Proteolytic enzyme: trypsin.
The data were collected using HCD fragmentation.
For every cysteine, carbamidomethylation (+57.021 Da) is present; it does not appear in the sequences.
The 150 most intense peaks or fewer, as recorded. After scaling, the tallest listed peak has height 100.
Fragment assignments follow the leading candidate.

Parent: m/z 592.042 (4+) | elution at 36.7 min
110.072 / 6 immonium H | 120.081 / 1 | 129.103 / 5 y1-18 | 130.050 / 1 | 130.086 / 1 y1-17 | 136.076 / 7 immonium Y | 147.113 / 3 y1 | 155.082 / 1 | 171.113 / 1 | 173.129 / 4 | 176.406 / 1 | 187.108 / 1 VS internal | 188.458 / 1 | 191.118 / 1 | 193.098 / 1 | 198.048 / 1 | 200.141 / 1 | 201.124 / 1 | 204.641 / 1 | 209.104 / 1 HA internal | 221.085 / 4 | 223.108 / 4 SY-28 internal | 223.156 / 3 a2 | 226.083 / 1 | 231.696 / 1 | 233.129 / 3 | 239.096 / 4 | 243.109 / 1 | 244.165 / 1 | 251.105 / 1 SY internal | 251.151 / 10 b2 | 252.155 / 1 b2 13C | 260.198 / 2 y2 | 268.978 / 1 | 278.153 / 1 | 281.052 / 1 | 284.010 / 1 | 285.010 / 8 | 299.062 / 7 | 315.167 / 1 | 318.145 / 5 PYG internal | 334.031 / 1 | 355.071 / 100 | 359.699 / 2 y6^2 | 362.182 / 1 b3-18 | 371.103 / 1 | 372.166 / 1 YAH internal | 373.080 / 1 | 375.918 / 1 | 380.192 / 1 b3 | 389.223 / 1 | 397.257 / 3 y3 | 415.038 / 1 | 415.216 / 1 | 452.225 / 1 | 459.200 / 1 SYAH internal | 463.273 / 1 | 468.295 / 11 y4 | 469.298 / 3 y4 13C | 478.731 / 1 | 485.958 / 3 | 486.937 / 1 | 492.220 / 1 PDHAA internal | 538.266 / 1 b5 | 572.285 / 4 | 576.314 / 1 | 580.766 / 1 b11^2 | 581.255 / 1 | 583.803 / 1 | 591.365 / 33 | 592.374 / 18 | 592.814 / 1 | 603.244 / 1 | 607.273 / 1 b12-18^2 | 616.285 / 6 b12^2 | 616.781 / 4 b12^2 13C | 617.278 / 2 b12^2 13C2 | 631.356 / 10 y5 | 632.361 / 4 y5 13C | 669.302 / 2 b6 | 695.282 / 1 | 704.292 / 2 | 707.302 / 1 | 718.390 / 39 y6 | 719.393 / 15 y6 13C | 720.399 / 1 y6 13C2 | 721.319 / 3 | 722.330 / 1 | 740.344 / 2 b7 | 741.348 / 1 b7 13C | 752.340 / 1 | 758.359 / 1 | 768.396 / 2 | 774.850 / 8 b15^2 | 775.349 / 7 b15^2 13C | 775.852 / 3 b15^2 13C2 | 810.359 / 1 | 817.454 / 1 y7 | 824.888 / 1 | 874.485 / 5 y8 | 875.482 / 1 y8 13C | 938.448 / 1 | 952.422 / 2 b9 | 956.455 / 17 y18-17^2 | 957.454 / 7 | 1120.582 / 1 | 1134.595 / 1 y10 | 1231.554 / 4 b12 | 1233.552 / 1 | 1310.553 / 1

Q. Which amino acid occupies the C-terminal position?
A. Lysine, K.

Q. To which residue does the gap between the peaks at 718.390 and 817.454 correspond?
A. That is a gap of 99.064, so it matches valine (V) (residue mass 99.068).

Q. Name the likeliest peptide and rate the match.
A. HLEGTMAPDHAAPYGVSYAHLK
Probability: 0.99

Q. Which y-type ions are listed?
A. y1, y2, y3, y4, y5, y6, y7, y8 and y10.

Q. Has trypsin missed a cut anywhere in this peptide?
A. It has none.